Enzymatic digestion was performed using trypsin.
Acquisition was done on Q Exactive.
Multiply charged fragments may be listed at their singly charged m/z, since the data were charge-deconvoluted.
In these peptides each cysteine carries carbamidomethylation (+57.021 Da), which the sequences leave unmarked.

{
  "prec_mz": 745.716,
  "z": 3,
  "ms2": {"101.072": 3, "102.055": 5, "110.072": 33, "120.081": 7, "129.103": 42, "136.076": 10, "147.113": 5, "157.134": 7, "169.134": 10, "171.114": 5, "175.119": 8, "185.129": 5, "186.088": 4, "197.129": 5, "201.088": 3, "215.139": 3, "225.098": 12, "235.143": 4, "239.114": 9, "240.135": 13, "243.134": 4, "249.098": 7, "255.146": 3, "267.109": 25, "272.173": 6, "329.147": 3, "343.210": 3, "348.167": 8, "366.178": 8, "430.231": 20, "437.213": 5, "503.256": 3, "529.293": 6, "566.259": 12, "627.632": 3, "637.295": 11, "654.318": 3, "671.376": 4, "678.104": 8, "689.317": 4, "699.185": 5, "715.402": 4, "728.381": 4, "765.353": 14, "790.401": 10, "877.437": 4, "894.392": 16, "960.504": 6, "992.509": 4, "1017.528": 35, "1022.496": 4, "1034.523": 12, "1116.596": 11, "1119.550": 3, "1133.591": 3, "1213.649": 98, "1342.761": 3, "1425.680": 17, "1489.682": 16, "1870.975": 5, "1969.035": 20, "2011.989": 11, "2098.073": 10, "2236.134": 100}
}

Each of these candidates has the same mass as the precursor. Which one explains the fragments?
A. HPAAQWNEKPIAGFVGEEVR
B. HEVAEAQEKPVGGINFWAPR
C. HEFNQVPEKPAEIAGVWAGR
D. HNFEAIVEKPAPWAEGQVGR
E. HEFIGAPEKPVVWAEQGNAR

The answer is B, HEVAEAQEKPVGGINFWAPR. Matched b and y ions by option: 2 for A, 21 for B, 4 for C, 3 for D and 4 for E.

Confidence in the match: confident
Ion assignments: 101.072 -> Imm-Q, 102.055 -> Imm-E, 110.072 -> Imm-H, 120.081 -> Imm-F, 169.134 -> internal-PV-CO, 171.114 -> internal-VA, 175.119 -> y1, 197.129 -> internal-PV, 201.088 -> internal-AE, 239.114 -> a2, 249.098 -> b2-H2O, 255.146 -> y2-NH3, 267.109 -> b2, 272.173 -> y2, 329.147 -> internal-EAQ, 343.210 -> y3, 348.167 -> b3-H2O, 366.178 -> b3, 437.213 -> b4, 529.293 -> y4, 566.259 -> b5, 637.295 -> b6, 671.376 -> y12++, 765.353 -> b7, 790.401 -> y6, 894.392 -> b8, 960.504 -> y8, 1017.528 -> y9, 1022.496 -> b9, 1116.596 -> y10, 1119.550 -> b10, 1213.649 -> y11, 1969.035 -> y18, 2098.073 -> y19